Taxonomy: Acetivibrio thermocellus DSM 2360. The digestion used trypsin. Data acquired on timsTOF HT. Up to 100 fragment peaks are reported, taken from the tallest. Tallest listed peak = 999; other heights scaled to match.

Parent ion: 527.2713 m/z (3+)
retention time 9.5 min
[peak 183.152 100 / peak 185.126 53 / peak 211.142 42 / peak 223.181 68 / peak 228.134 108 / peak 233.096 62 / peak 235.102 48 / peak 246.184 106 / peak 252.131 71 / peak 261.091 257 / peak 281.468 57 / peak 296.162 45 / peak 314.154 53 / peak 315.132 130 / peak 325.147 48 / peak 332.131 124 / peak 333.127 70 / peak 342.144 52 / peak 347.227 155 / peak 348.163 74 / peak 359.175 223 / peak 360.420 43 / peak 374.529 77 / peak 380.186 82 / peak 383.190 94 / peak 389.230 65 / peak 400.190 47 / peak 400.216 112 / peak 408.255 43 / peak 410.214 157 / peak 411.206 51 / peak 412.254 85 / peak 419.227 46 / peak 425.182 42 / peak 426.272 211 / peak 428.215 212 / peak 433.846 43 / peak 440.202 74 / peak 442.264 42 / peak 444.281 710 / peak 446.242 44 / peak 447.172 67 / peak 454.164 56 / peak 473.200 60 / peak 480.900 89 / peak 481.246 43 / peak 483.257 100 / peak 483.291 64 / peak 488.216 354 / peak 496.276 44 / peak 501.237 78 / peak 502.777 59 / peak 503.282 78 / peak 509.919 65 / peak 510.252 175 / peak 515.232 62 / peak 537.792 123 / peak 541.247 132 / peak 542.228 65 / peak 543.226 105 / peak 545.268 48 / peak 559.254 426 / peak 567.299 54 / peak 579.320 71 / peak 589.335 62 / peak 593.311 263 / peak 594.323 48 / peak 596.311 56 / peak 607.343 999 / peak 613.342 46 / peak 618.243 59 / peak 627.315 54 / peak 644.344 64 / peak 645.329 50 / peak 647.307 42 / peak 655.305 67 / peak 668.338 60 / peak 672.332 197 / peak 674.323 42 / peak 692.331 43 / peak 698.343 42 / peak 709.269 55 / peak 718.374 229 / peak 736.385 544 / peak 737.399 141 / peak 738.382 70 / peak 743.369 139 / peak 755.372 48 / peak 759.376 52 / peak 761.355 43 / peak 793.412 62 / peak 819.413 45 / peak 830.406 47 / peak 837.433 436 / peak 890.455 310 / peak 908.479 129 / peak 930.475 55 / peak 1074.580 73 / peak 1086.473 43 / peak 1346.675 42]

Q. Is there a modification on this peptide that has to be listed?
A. No modifications to list.

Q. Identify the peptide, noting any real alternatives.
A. NLMEALATEYPTVK
ID confidence: confident, 99%

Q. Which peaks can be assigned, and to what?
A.
mz,ion
228.134,b2
233.096,int ME-CO
246.184,y2
261.091,int ME
342.144,b3-NH3
347.227,y3
359.175,b3
410.214,y7-H2O++
419.227,y7++
426.272,y4-H2O
444.281,y4
488.216,b4
502.777,y9-NH3++
537.792,y10-H2O++
541.247,b5-H2O
542.228,b5-NH3
559.254,b5
589.335,y5-H2O
607.343,y5
644.344,a6
655.305,b6-NH3
668.338,y12-NH3++
672.332,b6
718.374,y6-H2O
736.385,y6
743.369,b7
819.413,y7-H2O
837.433,y7
890.455,y8-H2O
908.479,y8
1074.580,y10-H2O

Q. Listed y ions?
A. y2, y3, y4, y5, y6, y7 and y8.

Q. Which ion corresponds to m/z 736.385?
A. m/z 736.385 represents y6, namely the last 6 residues (EYPTVK), charge 1+.